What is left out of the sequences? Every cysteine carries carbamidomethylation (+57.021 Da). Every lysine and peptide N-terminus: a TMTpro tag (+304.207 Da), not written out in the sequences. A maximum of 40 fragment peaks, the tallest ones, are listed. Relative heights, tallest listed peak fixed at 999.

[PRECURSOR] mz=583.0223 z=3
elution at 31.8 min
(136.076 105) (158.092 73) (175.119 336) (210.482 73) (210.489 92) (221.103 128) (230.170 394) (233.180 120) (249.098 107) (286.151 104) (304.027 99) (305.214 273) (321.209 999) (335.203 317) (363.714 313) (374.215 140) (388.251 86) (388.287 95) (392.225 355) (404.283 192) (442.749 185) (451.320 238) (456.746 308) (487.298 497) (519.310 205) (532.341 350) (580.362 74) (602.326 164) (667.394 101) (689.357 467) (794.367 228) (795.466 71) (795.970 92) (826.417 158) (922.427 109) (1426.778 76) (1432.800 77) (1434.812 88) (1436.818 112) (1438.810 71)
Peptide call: KGTNASEK [highly likely, 90%]
Mods: only the fixed ones
Formula: C57[13C]21H134N14[15N]6O23
Monoisotopic mass: 1746.0457 Da
Intensity explained: 9%
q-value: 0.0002
Order taken from the database: K1-A5
Labelled peaks: tag ion (305.214), y1 (451.320), y2 (580.362), y3 (667.394)

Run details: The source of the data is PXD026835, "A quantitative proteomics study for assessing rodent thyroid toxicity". The origin of the sample is Rattus norvegicus. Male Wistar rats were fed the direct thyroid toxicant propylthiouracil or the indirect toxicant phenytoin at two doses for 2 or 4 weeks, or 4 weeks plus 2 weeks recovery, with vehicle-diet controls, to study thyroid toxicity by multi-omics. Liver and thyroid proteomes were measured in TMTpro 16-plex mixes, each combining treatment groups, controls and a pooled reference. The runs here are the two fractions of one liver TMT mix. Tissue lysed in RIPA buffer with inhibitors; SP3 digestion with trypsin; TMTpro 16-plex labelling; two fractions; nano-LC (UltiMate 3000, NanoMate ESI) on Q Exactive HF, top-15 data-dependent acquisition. Recorded for this sample: strain: Wistar (RjHan:WI), male; material: liver; fraction: 2. Protein digestion was performed with trypsin. Fragmentation: HCD; instrument: Q Exactive HF.